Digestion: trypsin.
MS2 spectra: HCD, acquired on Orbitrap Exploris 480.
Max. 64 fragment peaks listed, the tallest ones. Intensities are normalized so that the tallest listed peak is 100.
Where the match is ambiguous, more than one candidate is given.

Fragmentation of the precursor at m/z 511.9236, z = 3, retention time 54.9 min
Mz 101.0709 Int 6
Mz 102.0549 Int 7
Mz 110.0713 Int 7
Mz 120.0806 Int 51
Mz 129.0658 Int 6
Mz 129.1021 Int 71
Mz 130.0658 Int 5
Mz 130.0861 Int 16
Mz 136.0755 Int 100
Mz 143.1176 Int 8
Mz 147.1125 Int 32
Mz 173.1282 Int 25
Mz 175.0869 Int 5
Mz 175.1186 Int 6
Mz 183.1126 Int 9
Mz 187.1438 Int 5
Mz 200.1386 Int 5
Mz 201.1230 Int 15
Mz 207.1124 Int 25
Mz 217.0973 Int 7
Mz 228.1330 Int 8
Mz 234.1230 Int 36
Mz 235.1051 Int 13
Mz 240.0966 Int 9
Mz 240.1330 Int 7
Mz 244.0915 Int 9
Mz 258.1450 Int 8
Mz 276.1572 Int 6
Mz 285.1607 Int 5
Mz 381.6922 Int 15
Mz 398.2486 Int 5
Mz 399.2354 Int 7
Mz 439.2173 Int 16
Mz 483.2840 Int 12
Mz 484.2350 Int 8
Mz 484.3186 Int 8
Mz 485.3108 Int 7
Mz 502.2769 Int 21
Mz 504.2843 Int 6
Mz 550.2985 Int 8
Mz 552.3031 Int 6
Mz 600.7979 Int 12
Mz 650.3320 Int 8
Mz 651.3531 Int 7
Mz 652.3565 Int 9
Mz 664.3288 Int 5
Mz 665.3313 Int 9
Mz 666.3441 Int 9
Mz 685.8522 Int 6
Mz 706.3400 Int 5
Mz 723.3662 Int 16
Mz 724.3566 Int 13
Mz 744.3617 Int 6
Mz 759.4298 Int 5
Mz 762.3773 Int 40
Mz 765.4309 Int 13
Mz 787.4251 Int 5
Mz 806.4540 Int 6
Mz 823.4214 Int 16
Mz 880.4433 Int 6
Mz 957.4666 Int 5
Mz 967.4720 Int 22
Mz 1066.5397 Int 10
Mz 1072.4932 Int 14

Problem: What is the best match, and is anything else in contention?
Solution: YAVKDSFGNIYEK
Reliability: confident, 99%
Also possible: none

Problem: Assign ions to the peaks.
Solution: 147.11 y1, 276.16 y2, 439.22 y3, 552.30 y4, 666.34 y5, 723.37 y6, 957.47 y8, 1072.49 y9, 600.80 y10++, 650.33 y11++, 685.85 y12++, 235.11 b2, 664.33 b6, 129.10 y1-H2O, 130.09 y1-NH3, 258.15 y2-H2O, 130.07 y2-NH3++, 706.34 y6-NH3, 217.10 b2-H2O, 207.11 a2, 200.14 internal NI-CO, 228.13 internal NI, 102.05 immonium E, 120.08 immonium F, 136.08 immonium Y

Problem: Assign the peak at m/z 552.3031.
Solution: Identity of m/z 552.3031: y4 - the last 4 residues (IYEK), charge 1+.